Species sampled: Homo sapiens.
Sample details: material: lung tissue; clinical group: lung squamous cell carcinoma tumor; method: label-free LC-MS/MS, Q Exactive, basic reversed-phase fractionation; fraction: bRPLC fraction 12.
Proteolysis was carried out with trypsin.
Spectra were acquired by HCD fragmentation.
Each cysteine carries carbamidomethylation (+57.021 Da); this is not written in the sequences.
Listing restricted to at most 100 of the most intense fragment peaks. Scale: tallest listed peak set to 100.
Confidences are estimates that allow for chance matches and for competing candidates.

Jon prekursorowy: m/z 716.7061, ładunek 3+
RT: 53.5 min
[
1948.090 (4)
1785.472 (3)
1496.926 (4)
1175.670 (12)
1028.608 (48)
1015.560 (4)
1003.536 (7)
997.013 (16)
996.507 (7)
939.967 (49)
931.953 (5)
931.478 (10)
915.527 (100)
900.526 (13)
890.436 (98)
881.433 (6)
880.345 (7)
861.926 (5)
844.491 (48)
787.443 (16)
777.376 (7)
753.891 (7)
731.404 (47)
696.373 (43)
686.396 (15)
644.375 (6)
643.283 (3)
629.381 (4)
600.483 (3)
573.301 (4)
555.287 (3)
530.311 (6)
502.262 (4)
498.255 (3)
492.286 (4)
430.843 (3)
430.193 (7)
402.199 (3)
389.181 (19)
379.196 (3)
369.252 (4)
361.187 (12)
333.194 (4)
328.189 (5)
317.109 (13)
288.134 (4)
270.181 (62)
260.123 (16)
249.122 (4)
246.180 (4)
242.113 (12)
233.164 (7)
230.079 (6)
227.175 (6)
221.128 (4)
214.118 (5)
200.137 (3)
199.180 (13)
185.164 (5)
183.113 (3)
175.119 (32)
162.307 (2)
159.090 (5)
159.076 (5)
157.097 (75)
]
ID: [+43.0058]-LLVGSEDYGRDLTGVQNLR
Probability: 0.99
Elemental formula: C91H150N28O32 | Precursor mass error: -0.3 ppm | Backbone bonds with an ion: 13 of 18 | From protein: Spectrin alpha chain, non-erythrocytic 1 (SPTAN1, Q13813) | Organism: Homo sapiens | Precursor neutral mass: 2147.096 Da | Order not shown by the fragments: S5-E6, Y8-R10, Q16-L18
Fragment matches:
* 175.119 = y1+
* 530.311 = y4+
* 629.381 = y5+
* 686.396 = y6+
* 787.443 = y7+
* 900.526 = y8+
* 1015.560 = y9+
* 696.373 = y12++
* 753.891 = y13++
* 861.926 = y15++
* 890.436 = y16++
* 939.967 = y17++
* 996.507 = y18++
* 157.097 = b1+
* 270.181 = b2+
* 369.252 = b3+
* 881.433 = y16-H2O++
* 159.076 = int TG
* 997.013 = y18++ isotope